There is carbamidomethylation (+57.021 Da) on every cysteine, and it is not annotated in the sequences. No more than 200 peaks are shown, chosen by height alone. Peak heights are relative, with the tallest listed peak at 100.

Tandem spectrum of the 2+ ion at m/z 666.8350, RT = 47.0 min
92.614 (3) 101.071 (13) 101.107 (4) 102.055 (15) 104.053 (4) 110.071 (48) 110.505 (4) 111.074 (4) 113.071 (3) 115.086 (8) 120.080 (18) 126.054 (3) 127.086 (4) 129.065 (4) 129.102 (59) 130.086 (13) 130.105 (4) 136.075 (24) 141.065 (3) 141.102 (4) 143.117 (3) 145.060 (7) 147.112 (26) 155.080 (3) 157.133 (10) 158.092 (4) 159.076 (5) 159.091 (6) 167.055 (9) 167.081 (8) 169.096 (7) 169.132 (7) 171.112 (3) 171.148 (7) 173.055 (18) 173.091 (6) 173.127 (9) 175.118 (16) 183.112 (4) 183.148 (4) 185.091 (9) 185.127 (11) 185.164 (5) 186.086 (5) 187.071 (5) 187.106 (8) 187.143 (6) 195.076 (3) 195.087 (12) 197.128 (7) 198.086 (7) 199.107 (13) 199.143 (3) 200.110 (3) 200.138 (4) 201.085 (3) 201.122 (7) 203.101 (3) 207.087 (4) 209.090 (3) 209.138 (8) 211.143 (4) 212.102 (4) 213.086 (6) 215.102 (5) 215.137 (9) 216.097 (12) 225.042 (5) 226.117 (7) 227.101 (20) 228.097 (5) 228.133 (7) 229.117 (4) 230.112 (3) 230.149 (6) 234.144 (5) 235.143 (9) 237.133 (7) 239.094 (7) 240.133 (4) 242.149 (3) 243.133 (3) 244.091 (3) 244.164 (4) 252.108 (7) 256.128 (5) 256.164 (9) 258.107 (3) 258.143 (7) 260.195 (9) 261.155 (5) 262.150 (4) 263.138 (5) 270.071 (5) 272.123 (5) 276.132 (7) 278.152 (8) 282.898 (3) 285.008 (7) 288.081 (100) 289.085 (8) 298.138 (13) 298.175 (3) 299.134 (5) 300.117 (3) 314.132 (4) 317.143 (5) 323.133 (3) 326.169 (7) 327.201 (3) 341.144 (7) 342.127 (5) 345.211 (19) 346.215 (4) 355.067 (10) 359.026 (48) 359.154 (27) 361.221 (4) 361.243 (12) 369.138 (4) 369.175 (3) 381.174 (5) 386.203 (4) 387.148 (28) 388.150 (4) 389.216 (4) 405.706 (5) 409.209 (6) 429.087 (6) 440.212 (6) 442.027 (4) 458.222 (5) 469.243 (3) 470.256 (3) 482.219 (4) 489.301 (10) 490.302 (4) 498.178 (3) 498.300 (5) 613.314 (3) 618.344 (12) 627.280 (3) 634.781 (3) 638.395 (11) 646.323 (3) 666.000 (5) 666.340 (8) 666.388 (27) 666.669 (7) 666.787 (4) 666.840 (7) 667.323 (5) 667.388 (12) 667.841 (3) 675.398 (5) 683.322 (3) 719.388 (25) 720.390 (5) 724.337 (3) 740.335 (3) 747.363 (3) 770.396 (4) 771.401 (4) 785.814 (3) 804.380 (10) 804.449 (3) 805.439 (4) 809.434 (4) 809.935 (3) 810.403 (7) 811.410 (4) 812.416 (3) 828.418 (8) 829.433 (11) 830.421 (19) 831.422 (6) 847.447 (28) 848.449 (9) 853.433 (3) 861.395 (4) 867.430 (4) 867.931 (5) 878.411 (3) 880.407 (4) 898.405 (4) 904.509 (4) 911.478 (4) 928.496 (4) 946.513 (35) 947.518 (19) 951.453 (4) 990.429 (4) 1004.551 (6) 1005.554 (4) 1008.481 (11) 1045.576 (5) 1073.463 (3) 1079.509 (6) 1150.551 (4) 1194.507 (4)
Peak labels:
- 147.112: y1 +K
- 260.195: y2 +L
- 361.243: y3 +T
- 489.301: y5 +GA
- 618.344: y6 +E
- 719.388: y7 +T
- 847.447: y8 +Q
- 946.513: y9 +V
- 1045.576: y10 +V
- 173.055: b2 +DG
- 288.081: b3 +D
- 387.148: b4 +V
- 1073.463: b11
- 129.102: y1-H2O
- 130.086: y1-NH3
- 829.433: y8-H2O
- 830.421: y8-NH3
- 928.496: y9-H2O
- 270.071: b3-H2O
- 369.138: b4-H2O
- 145.060: a2
- 359.154: a4
- 212.102: int. GAT-H2O
- 230.112: int. GAT
- 258.107: int. EGA
- 272.123: int. GDV
- 327.201: int. VVQ
- 458.222: int. VQTE
- 101.071: imm. Q
- 101.107: imm. K
- 102.055: imm. E
- 130.105: y1-H2O 13C
- 289.085: b3 13C
- 388.150: b4 13C
- 490.302: y5 13C
- 720.390: y7 13C
- 831.422: y8-NH3 13C
- 848.449: y8 13C
- 947.518: y9 13C
Suggested sequence: DGDVVQTEGATLK, probability 0.99
Modified residues: none; Molecular formula: C55H93N15O23; Precursor mass error: -1.1 ppm; Share of listed intensity explained: 36%; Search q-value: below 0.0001; Protein match: Endoribonuclease LACTB2 (LACTB2, A0A671Z1S3); Residues: 123-135; Stretches of unproven order: D1-G2, G9-A10

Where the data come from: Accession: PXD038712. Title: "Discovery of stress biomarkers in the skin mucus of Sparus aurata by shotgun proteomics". This one is from Sparus aurata. Conditions of this sample: material: skin mucus; treatment: hypoxia. Peptides were generated by digestion with trypsin. The peptides were measured on Q Exactive.